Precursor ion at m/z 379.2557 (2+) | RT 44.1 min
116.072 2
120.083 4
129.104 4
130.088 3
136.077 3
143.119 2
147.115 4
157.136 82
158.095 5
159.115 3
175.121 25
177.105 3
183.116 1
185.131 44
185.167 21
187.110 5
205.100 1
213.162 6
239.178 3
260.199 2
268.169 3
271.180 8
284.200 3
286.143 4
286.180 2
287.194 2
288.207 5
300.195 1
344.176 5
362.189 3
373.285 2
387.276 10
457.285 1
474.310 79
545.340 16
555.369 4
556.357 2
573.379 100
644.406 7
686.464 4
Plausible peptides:
- ALVSVLR, probability 99%
Elemental formula: C34H64N10O9
Theoretical neutral mass: 756.4858 Da
Backbone bonds with an ion: 6 of 6
Stretches of unproven order: none
Fragment ions:
a2 157.136
y1-NH3 158.095
int VS-CO 159.115
y1 175.121
b2 185.131
int LV-CO 185.167
int VS 187.110
int LV 213.162
int VSV-H2O 268.169
y2-NH3 271.180
b3 284.200
int VSV 286.180
y5²⁺ 287.194
y2 288.207
int LVS 300.195
y3 387.276
y4-NH3 457.285
y4 474.310
y5-H2O 555.369
y5-NH3 556.357
y5 573.379
y6 686.464

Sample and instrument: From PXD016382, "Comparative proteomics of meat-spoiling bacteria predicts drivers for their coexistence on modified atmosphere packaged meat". Sample details: material: bacterial cells; medium: meat simulation medium; time: exponential growth phase. Protease for the digest: trypsin. Instrument: Q Exactive HF-X (fragmentation by HCD).